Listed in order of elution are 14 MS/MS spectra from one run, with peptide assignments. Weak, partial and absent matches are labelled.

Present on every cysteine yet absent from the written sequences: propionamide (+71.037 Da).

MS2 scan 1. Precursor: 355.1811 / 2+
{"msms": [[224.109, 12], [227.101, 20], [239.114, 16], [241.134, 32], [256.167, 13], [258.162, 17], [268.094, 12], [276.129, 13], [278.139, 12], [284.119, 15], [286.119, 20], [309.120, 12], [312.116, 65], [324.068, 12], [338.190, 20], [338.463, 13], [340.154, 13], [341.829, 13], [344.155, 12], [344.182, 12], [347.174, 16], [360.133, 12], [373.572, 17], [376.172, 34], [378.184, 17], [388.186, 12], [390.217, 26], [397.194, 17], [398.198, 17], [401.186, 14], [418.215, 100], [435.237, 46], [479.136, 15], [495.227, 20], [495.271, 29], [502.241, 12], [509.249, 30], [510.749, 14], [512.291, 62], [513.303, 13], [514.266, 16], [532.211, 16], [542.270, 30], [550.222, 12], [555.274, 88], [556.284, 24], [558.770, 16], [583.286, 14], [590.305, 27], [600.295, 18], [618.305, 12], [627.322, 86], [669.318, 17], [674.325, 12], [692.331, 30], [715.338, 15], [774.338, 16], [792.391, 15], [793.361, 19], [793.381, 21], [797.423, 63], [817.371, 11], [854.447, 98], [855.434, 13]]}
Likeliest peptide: none found

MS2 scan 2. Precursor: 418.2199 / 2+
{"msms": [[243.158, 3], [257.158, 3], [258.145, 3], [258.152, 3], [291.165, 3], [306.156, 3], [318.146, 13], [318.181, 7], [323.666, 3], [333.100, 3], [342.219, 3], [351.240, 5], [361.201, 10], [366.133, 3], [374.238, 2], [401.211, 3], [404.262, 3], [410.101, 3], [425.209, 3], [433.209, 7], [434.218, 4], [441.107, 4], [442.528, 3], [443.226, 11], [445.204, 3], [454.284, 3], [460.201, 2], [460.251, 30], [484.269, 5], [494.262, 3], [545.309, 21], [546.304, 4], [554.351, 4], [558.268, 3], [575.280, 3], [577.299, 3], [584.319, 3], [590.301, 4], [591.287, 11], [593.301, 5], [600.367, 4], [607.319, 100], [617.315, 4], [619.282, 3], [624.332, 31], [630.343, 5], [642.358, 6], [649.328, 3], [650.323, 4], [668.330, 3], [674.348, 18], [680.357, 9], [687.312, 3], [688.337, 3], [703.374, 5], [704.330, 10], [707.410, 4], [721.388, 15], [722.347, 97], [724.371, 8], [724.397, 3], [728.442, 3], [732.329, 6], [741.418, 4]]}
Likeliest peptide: none found

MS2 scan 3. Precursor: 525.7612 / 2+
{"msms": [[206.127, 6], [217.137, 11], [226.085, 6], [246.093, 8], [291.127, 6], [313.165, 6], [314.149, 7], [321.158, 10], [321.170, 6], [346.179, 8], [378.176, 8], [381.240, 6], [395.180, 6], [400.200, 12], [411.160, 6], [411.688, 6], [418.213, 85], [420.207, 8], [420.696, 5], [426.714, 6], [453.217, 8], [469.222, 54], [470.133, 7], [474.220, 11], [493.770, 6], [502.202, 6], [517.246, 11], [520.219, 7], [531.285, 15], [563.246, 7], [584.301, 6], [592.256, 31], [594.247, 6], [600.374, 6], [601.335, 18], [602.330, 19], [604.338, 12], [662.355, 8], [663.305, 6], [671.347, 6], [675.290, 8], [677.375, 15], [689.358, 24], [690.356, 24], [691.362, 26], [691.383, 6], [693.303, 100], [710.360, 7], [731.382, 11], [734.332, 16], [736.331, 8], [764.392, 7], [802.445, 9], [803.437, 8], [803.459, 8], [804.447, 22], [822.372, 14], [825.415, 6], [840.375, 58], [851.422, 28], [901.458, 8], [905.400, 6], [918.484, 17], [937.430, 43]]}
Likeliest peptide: IPFTCPCK
Estimated confidence: 98%
Could also be: none in contention
Interpreted peaks: 321.158: y2; 346.179: int(PFT); 400.200: y3-18; 411.688: y6-18(2+); 418.213: y3; 420.696: y6(2+); 469.222: y7(2+); 517.246: precursor-17(2+); 592.256: y4; 675.290: y5-18; 693.303: y5; 822.372: y6-18; 840.375: y6; 937.430: y7

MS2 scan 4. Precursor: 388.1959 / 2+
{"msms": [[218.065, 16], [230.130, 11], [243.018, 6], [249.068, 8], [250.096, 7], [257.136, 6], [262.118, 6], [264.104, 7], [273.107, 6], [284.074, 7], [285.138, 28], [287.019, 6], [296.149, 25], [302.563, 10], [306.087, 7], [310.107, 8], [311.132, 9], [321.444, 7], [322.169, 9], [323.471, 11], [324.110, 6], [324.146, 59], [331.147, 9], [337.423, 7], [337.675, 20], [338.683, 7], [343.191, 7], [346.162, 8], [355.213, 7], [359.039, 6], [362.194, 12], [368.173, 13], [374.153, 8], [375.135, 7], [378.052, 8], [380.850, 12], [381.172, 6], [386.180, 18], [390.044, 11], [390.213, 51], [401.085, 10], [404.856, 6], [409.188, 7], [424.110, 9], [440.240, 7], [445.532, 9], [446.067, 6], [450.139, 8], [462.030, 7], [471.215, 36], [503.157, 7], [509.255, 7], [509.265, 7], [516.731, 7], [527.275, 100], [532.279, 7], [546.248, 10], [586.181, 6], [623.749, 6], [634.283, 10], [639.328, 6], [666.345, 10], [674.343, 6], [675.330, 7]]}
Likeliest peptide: unknown

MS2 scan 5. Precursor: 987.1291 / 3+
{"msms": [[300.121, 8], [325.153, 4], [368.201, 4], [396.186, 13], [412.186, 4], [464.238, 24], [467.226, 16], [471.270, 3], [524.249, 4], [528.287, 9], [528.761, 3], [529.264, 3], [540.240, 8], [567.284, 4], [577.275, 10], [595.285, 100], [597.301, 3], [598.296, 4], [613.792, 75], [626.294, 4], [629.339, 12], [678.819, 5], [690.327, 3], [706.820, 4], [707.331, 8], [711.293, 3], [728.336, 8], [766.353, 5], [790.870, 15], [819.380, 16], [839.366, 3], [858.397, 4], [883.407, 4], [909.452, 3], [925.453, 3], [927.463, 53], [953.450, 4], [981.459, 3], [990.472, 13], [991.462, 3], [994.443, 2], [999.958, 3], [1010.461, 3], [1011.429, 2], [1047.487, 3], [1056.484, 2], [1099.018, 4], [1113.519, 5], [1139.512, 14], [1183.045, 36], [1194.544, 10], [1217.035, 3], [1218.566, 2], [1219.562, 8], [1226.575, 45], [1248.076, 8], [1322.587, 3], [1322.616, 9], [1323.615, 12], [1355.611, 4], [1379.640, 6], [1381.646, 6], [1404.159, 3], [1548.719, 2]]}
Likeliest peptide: unidentified

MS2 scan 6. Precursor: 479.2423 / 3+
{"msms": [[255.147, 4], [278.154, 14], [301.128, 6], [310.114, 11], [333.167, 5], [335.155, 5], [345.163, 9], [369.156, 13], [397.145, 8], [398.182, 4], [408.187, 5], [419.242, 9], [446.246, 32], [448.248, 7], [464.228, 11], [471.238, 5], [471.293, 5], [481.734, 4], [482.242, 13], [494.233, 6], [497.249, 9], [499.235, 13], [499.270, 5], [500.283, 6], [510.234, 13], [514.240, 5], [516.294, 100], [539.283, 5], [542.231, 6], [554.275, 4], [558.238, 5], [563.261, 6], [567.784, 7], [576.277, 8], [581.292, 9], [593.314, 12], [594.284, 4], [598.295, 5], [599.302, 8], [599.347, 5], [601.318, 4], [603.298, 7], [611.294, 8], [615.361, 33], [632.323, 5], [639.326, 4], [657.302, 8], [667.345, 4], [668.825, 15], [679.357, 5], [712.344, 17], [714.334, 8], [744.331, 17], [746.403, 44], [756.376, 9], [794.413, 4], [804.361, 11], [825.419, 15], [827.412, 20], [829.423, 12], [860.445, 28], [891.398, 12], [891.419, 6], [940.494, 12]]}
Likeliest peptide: no peptide assigned

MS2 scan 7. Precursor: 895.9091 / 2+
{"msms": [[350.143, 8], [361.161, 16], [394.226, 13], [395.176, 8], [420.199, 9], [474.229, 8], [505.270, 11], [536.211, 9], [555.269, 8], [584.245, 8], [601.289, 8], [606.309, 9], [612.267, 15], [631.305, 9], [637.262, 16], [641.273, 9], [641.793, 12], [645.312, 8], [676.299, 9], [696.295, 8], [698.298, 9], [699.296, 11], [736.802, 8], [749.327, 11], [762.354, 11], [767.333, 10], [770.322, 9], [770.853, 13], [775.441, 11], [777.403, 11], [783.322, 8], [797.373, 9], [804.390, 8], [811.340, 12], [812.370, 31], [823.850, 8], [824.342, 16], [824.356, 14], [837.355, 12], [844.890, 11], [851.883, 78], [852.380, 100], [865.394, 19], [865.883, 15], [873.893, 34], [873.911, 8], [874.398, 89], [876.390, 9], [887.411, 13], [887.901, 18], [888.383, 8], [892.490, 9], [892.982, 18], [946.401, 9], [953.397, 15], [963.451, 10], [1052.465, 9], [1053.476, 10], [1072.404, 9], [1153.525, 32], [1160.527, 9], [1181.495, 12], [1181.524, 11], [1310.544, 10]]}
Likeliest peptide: unassigned
Seems to contain ions of: FSDYVEVADAQDYDR/2 at m/z 896.89, with 612.267: b5; 696.295: y5; 767.333: y6; 953.397: y8; 1052.465: y9

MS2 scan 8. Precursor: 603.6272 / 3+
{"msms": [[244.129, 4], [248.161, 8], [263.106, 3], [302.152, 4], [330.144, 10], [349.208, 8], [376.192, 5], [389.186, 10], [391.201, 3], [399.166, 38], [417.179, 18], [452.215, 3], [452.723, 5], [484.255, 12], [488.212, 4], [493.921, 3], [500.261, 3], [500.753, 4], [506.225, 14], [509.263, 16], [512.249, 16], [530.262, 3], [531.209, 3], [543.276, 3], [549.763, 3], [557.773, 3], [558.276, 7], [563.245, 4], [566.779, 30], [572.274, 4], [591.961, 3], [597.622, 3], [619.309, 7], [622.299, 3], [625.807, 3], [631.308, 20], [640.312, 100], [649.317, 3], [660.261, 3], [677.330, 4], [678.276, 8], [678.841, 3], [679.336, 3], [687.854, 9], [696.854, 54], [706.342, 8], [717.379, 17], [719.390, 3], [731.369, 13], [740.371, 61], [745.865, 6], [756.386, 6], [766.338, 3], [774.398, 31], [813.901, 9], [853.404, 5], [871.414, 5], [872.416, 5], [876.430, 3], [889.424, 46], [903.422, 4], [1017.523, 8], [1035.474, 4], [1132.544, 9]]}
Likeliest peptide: no reliable match

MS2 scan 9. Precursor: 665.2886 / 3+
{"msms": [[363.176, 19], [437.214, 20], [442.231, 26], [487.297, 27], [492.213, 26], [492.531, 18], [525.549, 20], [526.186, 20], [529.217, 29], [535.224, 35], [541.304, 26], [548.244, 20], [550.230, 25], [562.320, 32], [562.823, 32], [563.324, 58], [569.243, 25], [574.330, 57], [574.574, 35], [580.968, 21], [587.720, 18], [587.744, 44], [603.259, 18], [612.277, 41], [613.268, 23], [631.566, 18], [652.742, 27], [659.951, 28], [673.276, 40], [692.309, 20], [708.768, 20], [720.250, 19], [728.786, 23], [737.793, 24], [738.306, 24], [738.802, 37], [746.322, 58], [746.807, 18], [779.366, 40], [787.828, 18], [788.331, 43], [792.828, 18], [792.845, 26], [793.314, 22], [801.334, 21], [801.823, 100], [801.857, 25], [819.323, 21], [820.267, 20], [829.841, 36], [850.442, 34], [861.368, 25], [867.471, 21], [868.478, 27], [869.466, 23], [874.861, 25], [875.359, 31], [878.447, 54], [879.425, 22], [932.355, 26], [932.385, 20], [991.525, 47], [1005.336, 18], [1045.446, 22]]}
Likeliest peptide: none found

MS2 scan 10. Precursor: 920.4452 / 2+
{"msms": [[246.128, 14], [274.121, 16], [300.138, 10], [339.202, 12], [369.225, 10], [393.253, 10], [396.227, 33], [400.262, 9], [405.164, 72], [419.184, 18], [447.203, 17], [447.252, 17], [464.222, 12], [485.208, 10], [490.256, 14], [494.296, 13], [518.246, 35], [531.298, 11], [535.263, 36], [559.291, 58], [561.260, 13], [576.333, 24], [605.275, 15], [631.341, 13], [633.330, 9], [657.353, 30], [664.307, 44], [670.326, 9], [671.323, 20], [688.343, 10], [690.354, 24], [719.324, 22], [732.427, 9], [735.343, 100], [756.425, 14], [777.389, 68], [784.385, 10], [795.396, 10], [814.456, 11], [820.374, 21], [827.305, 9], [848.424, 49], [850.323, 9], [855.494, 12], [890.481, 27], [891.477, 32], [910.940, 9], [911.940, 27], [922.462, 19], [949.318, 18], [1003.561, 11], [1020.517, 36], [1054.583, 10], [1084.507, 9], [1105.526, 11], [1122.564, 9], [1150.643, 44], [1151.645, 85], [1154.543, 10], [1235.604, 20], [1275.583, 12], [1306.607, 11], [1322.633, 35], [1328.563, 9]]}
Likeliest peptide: unknown

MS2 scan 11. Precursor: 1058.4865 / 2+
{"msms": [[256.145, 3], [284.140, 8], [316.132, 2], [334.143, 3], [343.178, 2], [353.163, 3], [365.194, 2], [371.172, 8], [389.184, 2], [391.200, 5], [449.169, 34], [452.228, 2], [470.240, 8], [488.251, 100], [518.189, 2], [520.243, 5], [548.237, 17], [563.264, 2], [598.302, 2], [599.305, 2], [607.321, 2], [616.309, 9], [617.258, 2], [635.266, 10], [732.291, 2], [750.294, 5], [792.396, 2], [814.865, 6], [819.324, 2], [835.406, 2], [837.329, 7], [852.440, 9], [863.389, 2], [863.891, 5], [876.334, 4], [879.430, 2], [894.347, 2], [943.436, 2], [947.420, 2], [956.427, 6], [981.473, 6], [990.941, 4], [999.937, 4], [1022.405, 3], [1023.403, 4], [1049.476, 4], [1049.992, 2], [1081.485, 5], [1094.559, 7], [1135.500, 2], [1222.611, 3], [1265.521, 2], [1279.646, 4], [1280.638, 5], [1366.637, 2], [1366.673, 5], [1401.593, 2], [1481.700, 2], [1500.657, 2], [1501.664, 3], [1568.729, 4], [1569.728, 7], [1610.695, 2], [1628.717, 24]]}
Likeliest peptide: none found

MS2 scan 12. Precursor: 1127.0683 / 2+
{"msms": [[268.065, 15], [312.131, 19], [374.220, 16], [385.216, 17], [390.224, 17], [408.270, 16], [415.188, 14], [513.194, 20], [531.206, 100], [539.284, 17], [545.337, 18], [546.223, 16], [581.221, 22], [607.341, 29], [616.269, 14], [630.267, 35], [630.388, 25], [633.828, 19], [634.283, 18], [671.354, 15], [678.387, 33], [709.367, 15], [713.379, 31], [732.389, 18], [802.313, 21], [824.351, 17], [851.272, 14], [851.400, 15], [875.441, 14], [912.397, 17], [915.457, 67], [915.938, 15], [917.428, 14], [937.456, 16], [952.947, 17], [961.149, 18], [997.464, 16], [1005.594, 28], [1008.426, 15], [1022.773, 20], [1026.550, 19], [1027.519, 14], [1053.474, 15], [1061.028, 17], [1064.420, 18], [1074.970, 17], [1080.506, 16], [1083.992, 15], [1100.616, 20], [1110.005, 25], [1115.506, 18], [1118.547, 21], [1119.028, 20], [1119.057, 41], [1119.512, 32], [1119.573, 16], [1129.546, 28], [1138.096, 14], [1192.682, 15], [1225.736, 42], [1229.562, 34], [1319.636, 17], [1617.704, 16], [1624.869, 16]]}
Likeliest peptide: unknown

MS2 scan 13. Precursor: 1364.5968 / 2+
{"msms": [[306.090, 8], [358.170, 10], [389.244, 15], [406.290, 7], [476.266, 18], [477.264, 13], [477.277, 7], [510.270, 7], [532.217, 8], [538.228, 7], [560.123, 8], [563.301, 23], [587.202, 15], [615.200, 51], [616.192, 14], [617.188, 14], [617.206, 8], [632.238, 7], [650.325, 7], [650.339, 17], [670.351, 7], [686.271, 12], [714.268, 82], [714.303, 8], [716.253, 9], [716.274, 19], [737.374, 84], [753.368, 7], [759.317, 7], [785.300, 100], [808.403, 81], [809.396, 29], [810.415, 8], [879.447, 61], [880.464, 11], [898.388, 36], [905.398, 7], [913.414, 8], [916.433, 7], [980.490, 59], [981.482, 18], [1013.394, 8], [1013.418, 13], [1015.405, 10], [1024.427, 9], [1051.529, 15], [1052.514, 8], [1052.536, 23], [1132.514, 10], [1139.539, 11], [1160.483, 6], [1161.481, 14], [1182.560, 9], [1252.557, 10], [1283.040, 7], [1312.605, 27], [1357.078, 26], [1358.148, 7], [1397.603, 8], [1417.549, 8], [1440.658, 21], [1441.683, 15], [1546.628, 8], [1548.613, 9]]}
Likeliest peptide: none found

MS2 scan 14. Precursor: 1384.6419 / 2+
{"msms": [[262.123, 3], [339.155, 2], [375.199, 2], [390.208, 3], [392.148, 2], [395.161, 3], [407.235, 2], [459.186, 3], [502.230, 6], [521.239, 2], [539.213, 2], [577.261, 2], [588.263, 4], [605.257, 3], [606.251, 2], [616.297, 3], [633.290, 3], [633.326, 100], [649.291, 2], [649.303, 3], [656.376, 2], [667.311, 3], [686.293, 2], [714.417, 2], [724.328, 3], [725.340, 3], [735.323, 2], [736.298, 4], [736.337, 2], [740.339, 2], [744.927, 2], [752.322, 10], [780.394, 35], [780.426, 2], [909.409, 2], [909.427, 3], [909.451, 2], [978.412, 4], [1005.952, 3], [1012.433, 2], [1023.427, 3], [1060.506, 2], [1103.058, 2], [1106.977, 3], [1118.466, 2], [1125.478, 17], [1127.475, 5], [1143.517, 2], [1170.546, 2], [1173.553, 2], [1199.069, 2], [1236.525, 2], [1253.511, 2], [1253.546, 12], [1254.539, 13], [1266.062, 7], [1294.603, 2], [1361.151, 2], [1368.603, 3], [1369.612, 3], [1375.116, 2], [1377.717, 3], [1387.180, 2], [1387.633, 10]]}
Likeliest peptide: not identified

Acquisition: The sample was taken from Homo sapiens. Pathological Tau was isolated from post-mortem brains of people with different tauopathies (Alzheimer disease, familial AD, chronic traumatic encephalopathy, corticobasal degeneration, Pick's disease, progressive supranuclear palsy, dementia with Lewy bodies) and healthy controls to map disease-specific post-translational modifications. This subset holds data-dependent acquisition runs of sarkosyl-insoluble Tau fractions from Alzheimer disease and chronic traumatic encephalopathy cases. The digesting enzyme was trypsin. Recorded on timsTOF Pro.